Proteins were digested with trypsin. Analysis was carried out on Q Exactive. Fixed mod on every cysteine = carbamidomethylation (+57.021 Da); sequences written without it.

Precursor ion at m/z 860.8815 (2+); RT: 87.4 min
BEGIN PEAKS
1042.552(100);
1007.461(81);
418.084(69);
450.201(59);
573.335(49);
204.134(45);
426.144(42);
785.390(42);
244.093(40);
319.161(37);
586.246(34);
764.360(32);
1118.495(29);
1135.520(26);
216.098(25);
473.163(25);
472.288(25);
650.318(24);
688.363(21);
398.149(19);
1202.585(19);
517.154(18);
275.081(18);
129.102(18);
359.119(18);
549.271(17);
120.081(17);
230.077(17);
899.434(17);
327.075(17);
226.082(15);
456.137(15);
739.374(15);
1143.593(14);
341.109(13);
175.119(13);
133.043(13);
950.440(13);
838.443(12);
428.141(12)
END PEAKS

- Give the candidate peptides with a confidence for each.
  {"NEDNLQGWNTVMDGK": "confident"}

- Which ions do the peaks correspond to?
  129.102  y1-H2O
204.134  y2
216.098  a2
226.082  b2-H2O
230.077  int. DN
244.093  b2
319.161  y3
341.109  b3-H2O
359.119  b3
450.201  y4
456.137  b4-NH3
473.163  b4
549.271  y5
586.246  b5
650.318  y6
764.360  y7
950.440  y8
1007.461  y9
1118.495  y10-NH3
1135.520  y10

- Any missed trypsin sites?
  Missed sites: 0.